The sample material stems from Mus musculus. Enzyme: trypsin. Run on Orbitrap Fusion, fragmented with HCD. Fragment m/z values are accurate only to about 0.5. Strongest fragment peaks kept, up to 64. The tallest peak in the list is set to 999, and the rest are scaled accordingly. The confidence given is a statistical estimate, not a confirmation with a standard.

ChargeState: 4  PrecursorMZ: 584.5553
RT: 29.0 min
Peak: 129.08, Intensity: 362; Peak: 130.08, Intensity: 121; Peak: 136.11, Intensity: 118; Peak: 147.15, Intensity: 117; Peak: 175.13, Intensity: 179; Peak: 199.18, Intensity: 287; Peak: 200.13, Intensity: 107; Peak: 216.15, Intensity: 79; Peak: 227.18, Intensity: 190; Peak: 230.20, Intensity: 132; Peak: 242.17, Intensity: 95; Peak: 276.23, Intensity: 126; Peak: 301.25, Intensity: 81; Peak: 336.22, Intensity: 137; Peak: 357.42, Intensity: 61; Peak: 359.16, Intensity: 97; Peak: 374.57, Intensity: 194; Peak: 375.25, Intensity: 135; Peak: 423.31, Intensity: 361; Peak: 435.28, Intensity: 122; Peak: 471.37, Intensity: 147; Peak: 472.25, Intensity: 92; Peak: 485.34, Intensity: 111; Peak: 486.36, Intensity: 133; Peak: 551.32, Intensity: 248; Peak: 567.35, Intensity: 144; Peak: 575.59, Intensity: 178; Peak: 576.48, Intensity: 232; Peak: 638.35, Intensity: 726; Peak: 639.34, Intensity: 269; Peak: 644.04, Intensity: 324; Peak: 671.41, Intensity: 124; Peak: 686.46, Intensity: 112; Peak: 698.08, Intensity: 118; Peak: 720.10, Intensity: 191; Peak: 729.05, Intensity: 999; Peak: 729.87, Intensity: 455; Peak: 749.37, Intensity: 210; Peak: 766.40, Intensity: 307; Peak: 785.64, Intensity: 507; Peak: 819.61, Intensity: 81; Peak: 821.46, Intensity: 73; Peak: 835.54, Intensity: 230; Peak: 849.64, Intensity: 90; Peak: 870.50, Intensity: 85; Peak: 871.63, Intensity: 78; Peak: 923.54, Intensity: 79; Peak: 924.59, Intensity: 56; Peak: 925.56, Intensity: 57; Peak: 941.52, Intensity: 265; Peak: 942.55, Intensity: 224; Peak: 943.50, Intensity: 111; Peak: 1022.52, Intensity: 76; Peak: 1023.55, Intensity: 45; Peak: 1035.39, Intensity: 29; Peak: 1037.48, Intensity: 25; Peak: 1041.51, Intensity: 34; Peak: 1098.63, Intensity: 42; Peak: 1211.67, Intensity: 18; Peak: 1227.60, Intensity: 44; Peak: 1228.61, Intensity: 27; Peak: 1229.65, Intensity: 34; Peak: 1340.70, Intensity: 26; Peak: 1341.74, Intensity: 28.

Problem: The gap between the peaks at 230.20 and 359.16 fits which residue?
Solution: Gap 128.96: glutamate (E), residue mass 129.04.

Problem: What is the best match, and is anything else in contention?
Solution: TKELETAQDRNLGIQSQFTR - 99%

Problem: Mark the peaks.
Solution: 175.13 -> y_1, 230.20 -> b_2, 276.23 -> y_2, 301.25 -> b_5^2, 359.16 -> b_3, 423.31 -> y_3, 486.36 -> b_13^3, 551.32 -> y_4, 638.35 -> y_5, 639.34 -> y_5 iso1, 644.04 -> b_11^2, 720.10 -> b_13-H2O^2, 729.05 -> b_13^2, 749.37 -> y_6-NH3, 766.40 -> y_6, 785.64 -> b_14^2, 849.64 -> b_15^2, 923.54 -> y_16-H2O^2

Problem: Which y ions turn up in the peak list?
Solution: y1, y2, y3, y4, y5 and y6.

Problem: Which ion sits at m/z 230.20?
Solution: The peak at m/z 230.20 is b_2: the first 2 residues (TK), charge 1+.

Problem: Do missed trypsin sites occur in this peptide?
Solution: Missed cleavages: 2; C-terminal to K2 and R10.